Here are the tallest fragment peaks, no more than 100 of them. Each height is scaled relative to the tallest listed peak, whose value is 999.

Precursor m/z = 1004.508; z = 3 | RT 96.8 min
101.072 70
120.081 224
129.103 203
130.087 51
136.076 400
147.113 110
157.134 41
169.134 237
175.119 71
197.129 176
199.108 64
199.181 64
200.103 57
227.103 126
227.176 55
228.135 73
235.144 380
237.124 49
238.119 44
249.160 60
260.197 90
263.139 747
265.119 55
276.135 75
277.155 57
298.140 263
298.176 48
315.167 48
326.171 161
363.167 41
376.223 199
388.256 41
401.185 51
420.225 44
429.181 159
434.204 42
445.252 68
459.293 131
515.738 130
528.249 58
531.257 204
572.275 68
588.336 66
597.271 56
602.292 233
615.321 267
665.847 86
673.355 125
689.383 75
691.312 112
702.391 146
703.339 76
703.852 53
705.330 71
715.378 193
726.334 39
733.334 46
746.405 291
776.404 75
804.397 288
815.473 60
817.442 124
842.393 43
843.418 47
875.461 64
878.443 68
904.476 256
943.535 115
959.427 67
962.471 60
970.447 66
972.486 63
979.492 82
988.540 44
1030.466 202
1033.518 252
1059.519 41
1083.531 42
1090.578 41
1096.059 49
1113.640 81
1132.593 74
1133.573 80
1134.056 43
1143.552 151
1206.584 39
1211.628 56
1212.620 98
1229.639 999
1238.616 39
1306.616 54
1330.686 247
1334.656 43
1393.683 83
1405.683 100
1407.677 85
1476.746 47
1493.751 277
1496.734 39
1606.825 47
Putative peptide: VYLPEAMPASFQAIYTPVESAGTEAQIK, 99%
Theoretical neutral mass: 3010.4998 Da; Intensity explained: 73%; Source protein: Symplekin (SYMPK, Q92797); Taxon: Homo sapiens; Observed mass: 3010.502 Da; Order taken from the database: V1-Y2, P4-A6, P8-A9
Assigned peaks: 101.072 -> imm Q | 120.081 -> imm F | 129.103 -> y1-H2O | 130.087 -> y1-NH3 | 136.076 -> imm Y | 147.113 -> y1 | 169.134 -> PV-CO internal | 197.129 -> PV internal | 199.108 -> TP internal | 200.103 -> QA internal | 227.103 -> PE internal | 235.144 -> a2 | 237.124 -> YT-CO internal | 249.160 -> YL-CO internal | 260.197 -> y2 | 263.139 -> b2 | 265.119 -> YT internal | 276.135 -> FQ internal | 277.155 -> YL internal | 298.140 -> PEA internal | 298.176 -> TPV internal | 326.171 -> PVE internal | 363.167 -> SFQ internal | 376.223 -> b3 | 388.256 -> y3 | 429.181 -> PEAM internal | 434.204 -> ASFQ internal | 459.293 -> y4 | 531.257 -> PASFQ internal | 588.336 -> y5 | 597.271 -> PEAMPA internal | 602.292 -> PASFQA internal | 615.321 -> y12++ | 665.847 -> y13++ | 673.355 -> b6 | 689.383 -> y6 | 746.405 -> y7 | 776.404 -> a7 | 804.397 -> b7 | 817.442 -> y8 | 904.476 -> y9 | 972.486 -> b9 | 1033.518 -> y10 | 1059.519 -> b10 | 1096.059 -> y21-NH3++ | 1132.593 -> y11 | 1206.584 -> b11 | 1211.628 -> y12-H2O | 1212.620 -> y12-NH3 | 1229.639 -> y12 | 1330.686 -> y13 | 1334.656 -> b12 | 1405.683 -> b13 | 1493.751 -> y14 | 1606.825 -> y15

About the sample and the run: Biological source: Homo sapiens. Tandem mass spectra were obtained by HCD.